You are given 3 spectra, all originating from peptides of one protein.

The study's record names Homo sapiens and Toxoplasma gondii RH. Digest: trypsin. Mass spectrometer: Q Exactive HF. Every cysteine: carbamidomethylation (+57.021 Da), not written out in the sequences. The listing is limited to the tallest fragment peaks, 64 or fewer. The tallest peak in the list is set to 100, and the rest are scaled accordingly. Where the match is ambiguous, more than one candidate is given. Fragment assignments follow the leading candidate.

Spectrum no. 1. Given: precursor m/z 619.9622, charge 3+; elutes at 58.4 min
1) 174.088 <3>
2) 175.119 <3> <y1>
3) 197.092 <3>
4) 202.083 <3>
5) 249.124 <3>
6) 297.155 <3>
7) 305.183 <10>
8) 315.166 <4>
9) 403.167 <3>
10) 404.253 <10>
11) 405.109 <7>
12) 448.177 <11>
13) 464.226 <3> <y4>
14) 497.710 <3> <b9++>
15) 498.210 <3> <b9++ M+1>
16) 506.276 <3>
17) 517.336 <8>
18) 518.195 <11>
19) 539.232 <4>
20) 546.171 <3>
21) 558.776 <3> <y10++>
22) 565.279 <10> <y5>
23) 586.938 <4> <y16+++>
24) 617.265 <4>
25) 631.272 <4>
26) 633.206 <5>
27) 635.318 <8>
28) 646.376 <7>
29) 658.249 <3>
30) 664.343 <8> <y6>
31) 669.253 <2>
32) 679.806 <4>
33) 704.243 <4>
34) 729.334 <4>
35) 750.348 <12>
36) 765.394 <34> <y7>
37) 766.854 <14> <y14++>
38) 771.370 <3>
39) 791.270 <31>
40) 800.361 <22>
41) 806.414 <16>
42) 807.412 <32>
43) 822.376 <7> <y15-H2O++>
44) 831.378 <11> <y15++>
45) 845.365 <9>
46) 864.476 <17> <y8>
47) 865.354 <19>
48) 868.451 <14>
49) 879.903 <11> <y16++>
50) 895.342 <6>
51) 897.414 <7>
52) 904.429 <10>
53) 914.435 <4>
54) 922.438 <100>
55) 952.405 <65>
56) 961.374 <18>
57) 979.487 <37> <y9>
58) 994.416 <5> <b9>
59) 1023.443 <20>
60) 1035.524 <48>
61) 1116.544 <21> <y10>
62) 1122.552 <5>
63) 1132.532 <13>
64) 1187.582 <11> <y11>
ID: VPEDETAHDVTVTMSAR, 0.99

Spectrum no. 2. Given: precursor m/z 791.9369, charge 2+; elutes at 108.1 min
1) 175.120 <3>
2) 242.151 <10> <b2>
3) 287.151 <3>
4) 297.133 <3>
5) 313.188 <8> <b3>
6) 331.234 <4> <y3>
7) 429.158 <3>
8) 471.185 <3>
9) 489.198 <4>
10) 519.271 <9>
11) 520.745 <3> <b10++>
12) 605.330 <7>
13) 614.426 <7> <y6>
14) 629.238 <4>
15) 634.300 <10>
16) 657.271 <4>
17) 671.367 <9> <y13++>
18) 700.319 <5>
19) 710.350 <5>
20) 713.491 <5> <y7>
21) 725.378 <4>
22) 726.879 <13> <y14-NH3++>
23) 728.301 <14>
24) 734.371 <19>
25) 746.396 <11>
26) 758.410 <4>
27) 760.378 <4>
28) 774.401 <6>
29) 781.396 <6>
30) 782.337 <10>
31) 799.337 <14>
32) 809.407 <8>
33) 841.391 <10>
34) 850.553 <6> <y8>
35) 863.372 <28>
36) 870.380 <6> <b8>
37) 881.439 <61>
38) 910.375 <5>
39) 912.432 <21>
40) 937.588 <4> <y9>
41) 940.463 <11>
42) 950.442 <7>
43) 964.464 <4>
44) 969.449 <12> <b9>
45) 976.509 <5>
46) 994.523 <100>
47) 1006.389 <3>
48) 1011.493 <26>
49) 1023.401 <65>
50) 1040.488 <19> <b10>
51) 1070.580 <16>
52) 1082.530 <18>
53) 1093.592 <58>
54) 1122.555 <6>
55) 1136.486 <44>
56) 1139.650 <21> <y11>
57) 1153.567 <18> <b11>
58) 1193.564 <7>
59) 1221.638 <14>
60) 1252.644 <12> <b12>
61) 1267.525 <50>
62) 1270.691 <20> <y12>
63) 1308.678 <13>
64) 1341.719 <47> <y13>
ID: LQAMDSSHVALVALK, 0.99
Probable second peptide in the scan: QWMICGGDDCALR (2+), giving 175.120 y1, 519.271 y4, 634.300 y5, 863.372 y8, 1023.401 y9, 1136.486 y10, 1267.525 y11

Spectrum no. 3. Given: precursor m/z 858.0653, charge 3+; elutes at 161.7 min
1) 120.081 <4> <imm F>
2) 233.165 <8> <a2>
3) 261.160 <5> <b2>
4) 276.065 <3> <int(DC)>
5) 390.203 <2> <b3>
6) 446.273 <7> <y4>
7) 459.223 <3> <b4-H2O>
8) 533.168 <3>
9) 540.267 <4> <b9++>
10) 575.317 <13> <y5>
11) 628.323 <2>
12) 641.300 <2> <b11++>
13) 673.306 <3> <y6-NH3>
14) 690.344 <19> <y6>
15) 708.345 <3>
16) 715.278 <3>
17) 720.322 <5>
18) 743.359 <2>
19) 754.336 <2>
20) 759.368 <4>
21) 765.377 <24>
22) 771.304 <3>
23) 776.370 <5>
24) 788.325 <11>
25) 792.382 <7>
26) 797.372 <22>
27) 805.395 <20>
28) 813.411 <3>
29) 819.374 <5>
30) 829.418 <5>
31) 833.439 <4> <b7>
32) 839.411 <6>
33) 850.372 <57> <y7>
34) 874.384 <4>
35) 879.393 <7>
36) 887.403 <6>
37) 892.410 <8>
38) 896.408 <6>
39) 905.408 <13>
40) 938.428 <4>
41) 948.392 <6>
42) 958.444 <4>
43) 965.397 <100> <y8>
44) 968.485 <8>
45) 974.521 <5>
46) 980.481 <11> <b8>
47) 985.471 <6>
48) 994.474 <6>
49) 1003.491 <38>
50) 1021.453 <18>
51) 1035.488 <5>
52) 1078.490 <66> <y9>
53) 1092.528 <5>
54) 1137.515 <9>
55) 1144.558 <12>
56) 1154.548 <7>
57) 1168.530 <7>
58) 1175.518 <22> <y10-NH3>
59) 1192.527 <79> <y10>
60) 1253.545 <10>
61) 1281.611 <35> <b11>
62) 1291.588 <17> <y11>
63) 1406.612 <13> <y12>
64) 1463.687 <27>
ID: LFESIKDM[Oxidation]VSDVNLDCDETGLR, 0.90

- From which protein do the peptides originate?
  DNA sliding clamp PCNA (BN1205_004340, B9PPR0, Toxoplasma gondii).

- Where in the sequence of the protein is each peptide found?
  LFESIKDMVSDVNLDCDETGLR (15-36), LQAMDSSHVALVALK (37-51), VPEDETAHDVTVTMSAR (128-144).

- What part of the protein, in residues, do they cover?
  54 of 317 amino acid residues (17%).